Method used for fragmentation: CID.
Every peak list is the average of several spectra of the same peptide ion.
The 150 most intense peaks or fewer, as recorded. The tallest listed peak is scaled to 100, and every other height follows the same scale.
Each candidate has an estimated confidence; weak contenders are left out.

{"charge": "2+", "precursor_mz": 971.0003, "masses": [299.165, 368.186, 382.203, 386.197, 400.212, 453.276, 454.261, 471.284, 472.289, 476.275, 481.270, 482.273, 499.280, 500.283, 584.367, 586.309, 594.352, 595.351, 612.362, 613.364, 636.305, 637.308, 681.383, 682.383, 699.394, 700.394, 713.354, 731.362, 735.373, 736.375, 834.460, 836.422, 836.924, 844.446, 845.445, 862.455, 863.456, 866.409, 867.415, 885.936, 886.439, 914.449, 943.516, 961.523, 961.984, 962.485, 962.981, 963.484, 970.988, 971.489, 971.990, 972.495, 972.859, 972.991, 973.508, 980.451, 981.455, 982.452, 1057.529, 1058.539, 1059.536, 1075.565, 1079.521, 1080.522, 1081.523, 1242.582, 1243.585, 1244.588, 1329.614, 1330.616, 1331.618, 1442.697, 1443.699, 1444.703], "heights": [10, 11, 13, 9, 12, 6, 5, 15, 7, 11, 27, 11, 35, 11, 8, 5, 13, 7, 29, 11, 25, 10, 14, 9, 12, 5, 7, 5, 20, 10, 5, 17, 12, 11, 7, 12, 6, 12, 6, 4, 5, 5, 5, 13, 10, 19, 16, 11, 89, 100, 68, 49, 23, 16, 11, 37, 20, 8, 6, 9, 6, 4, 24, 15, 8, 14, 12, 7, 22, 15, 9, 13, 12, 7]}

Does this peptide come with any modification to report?
Yes, it carries carbamidomethylation on C13.

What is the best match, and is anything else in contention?
IGQTVLSYVNMVC(cam)STLR [high]

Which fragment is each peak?
| m/z | ion |
|---|---|
| 971.489 | precursor 2+ isotope |
| 970.988 | precursor 2+ |
| 971.990 | precursor 2+ 2nd isotope |
| 972.495 | precursor 2+ 3rd isotope |
| 980.451 | y8 |
| 499.280 | b5 |
| 612.362 | b6 |
| 481.270 | b5-H2O |
| 636.305 | y5 |
| 1079.521 | y9 |
| 1329.614 | y11 |
| 735.373 | y6 |
| 981.455 | y8 isotope |
| 962.485 | precursor-H2O 2+ isotope |
| 962.981 | precursor-H2O 2+ 2nd isotope |
| 471.284 | a5 |
| 1080.522 | y9 isotope |
| 1330.616 | y11 isotope |
| 1242.582 | y10 |
| 681.383 | b7-H2O |
| 382.203 | b4-H2O |
| 961.523 | b9 |
| 594.352 | b6-H2O |
| 1442.697 | y12 |
| 1443.699 | y12 isotope |
| 1243.585 | y10 isotope |
| 699.394 | b7 |
| 400.212 | b4 |
| 866.409 | y7 |
| 862.455 | b8 |
| 482.273 | b5-H2O isotope |
| 476.275 | y4 |
| 844.446 | b8-H2O |
| 500.283 | b5 isotope |
| 963.484 | precursor-H2O 2+ 3rd isotope |
| 613.364 | b6 isotope |
| 961.984 | precursor-H2O 2+ |
| 637.308 | y5 isotope |
| 736.375 | y6 isotope |
| 299.165 | b3 |
| 682.383 | b7-H2O isotope |
| 1331.618 | y11 2nd isotope |
| 386.197 | internal GQTV |
| 1058.539 | b10-NH3 |
| 982.452 | y8 2nd isotope |
| 584.367 | a6 |
| 1081.523 | y9 2nd isotope |
| 595.351 | b6-H2O isotope |
| 1444.703 | y12 2nd isotope |
| 1244.588 | y10 2nd isotope |
| 845.445 | b8-H2O isotope |
| 472.289 | a5 isotope |
| 863.456 | b8 isotope |
| 867.415 | y7 isotope |
| 1059.536 | b10-NH3 isotope |
| 886.439 | y15 2+ isotope |
| 914.449 | y16 2+ |
| 943.516 | b9-H2O |
| 700.394 | b7 isotope |
| 834.460 | a8 |
| 885.936 | y15 2+ |
| 1075.565 | b10 |

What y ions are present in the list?
y4, y5, y6, y7, y8, y9, y10, y11, y12, y15 and y16.